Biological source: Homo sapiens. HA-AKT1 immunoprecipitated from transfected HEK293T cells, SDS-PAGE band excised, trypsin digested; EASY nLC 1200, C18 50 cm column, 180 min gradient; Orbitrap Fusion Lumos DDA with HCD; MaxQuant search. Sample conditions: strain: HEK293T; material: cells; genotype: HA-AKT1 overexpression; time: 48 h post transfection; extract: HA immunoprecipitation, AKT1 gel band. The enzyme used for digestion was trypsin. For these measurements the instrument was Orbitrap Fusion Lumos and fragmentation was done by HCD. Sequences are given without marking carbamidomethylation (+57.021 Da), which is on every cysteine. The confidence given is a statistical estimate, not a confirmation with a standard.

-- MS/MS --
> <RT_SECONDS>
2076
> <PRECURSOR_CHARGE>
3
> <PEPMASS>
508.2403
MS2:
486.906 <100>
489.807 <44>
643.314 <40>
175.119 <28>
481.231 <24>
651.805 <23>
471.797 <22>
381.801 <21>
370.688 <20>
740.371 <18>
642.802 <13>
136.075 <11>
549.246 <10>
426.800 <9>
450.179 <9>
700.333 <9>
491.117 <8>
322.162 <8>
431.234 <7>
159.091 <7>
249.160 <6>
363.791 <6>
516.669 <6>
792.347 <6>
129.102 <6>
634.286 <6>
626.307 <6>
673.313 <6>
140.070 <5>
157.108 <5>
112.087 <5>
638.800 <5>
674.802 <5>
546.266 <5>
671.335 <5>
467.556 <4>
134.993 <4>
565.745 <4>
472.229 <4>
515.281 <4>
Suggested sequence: RPM[Oxidation]SSRGWVCDR
Posterior probability: 90%
Also possible: n/a
Mods: oxidation on M3
Monoisotopic mass: 1521.6929 Da
Explained intensity: 33%
Taxon: Homo sapiens
Order not fixed by the main ion series: R1-R6, G7-W8, C10-D11
Interpreted peaks:
immonium R-NH3: 112.087
y1-H2O: 157.108
immonium W: 159.091
y1: 175.119
y3: 450.179
parent-CH4SO+++: 486.906
y4: 549.246
b11++: 674.802
y6: 792.347